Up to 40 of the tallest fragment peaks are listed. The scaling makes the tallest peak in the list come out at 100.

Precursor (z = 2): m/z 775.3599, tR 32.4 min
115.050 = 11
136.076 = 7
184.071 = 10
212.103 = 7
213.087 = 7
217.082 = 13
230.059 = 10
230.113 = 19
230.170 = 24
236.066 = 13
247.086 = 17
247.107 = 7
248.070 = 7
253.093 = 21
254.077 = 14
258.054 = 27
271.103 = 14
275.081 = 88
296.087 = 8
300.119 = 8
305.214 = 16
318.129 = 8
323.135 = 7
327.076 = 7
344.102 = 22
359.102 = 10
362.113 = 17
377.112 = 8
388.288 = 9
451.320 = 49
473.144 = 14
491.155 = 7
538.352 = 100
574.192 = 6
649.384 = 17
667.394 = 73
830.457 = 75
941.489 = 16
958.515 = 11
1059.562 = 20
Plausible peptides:
* NC(cam)SETQYESK(tmtpro): 0.99
Mass error: +0.1 ppm | Intensity explained: 82% | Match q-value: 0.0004 | Protein match: 14-3-3 protein gamma (Ywhag, P61982) | Taxon: Mus musculus | Neutral mass: 1548.705 Da | Stretches of unproven order: N1-C2
Peaks accounted for:
- 136.08: Y immonium
- 212.10: internal TQ-H2O
- 217.08: internal SE
- 230.06: internal C(cam)S-H2O
- 230.11: internal TQ
- 247.09: a2
- 248.07: internal C(cam)S
- 258.05: b2-NH3
- 275.08: b2
- 300.12: internal SET-H2O
- 305.21: cleaved tag
- 318.13: internal SET
- 344.10: b3-H2O
- 359.10: internal C(cam)SE-H2O
- 362.11: b3
- 377.11: internal C(cam)SE
- 451.32: y1
- 473.14: b4-H2O
- 491.16: b4
- 538.35: y2
- 574.19: b5-H2O
- 649.38: y3-H2O
- 667.39: y3
- 830.46: y4
- 941.49: y5-NH3
- 958.52: y5
- 1059.56: y6

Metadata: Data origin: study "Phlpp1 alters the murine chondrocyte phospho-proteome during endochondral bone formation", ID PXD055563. Material from Mus musculus was analysed. Digestion protease: trypsin. Acquired on Orbitrap Fusion Lumos.